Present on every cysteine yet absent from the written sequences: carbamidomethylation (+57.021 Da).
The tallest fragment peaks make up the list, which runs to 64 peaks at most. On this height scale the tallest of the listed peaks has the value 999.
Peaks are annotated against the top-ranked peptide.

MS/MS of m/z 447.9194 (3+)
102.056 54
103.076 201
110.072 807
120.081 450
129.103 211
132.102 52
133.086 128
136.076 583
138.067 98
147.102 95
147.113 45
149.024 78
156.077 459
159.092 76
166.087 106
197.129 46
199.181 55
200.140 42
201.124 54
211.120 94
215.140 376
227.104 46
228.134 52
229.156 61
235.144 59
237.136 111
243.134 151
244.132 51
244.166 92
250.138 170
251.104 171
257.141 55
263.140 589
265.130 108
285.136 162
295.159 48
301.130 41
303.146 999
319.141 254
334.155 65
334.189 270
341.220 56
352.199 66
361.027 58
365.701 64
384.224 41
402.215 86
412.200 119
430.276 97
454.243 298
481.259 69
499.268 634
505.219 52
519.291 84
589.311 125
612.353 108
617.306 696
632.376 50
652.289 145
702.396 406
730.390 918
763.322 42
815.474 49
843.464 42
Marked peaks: y1 = 166.087 | y2 = 303.146 | y3 = 402.215 | y4 = 499.268 | y4++ = 250.138 | y5 = 612.353 | b4 = 454.243 | b5 = 617.306 | b6 = 730.390 | b6++ = 365.701 | y2-H2O = 285.136 | y4-H2O = 481.259 | b2-NH3 = 211.120 | a5 = 589.311 | a6 = 702.396 | int. PV = 197.129 | int. PE = 227.104 | int. VH = 237.136 | int. PVH = 334.189 | imm. E = 102.056 | imm. H = 110.072 | imm. F = 120.081 | imm. Y = 136.076
Sequence: ARPEYLIPVHF
Reliability: 99%
Theoretical neutral mass: 1340.7241 Da
Backbone bonds with an ion: 7 of 10
Protein match: Alpha-1,4 glucan phosphorylase (NEMVEDRAFT_v1g246875, A7SR65)
Residues: 195-205
Organism: Nematostella vectensis
Specificity: one end was not made by the enzyme
Residues whose order the peaks leave open: A1-E4

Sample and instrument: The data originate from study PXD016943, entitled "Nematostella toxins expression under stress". Sample source (organism): Nematostella vectensis. Sample conditions: material: whole polyps (3 females pooled); strain: North Carolina population; treatment: control (20 °C, normal conditions). Proteolysis: trypsin. Fragmentation by HCD; spectra measured on Q Exactive.